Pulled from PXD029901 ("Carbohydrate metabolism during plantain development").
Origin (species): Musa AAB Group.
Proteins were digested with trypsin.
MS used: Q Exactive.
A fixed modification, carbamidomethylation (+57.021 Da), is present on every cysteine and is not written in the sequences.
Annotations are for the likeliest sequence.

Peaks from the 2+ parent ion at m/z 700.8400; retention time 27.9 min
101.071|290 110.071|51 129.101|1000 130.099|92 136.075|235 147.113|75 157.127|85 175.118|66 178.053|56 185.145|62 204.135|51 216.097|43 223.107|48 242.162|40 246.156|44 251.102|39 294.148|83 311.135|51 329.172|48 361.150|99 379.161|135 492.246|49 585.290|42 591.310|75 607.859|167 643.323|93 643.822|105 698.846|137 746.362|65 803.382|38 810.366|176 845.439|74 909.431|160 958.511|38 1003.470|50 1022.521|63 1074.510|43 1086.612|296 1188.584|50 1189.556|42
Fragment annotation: 147.113 y_1 +K, 294.148 y_2 +M(ox), 810.366 y_7, 909.431 y_8 +V, 1022.521 y_9 +I, 251.102 b_2 +YS, 379.161 b_3 +Q, 492.246 b_4 +I, 591.310 b_5 +V, 129.101 y_1-H2O, 746.362 y_7-CH4SO, 845.439 y_8-CH4SO, 361.150 b_3-H2O, 223.107 a_2, 101.071 immonium Q, 136.075 immonium Y
Rank 1: YSQIVSNSLDM(ox)K 0.99
Modified residues: oxidation on M11 | Molecular formula: C59H97N15O22S | Precursor error: +0.1 ppm | Explained intensity: 60% | Backbone bonds with an ion: 6 of 11 | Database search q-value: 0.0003 | Stretches of unproven order: Y1-S2, S6-D10